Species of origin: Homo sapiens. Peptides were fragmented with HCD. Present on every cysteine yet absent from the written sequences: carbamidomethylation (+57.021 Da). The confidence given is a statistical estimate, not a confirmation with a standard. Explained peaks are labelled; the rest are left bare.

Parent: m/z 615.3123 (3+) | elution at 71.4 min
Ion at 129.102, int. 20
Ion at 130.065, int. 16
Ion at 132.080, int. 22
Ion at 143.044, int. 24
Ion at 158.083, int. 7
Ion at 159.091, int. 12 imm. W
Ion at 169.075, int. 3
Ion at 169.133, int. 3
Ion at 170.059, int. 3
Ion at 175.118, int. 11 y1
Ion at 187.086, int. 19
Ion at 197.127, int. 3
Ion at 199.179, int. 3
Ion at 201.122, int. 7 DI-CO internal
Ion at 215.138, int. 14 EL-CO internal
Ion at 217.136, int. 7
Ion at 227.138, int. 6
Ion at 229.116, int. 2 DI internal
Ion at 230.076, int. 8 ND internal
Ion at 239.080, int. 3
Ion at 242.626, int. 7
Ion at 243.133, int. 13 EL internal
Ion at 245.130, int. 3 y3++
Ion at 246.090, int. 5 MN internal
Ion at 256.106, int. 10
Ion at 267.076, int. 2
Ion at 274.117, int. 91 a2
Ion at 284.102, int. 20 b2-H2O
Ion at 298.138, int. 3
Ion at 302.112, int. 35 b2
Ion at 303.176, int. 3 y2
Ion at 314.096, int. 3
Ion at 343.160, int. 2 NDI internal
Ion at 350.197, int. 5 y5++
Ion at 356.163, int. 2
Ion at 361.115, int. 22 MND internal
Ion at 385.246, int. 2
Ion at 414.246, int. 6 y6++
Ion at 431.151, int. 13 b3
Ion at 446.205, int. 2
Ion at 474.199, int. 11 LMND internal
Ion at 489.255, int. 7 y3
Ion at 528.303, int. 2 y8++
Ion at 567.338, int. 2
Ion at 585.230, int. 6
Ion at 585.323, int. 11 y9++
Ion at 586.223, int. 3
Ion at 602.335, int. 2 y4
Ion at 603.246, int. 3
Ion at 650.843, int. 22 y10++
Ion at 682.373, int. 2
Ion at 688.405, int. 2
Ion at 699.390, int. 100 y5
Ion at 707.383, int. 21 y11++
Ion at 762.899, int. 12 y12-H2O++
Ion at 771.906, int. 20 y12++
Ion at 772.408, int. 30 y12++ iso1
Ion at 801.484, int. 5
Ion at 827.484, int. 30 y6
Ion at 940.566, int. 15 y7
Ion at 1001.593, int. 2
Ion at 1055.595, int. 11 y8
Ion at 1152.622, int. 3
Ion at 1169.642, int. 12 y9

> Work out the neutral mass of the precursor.
First m/z − 1.00728, then × 3: 1842.915 Da.

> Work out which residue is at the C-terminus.
Arginine, i.e. R.

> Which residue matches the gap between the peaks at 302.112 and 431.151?
Difference 129.039, in line with glutamate (E) (residue mass 129.043).

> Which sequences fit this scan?
DWELMNDIKPIWQR (secure)

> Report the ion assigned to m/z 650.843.
m/z 650.843 represents y10++, namely the last 10 residues (MNDIKPIWQR), charge 2+.

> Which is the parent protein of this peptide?
Endoplasmin (HSP90B1, P14625), residues 332 to 345.

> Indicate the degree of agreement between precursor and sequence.
Referenced to the computed m/z of 615.3102, the error is +3.5 ppm.

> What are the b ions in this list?
b2 and b3.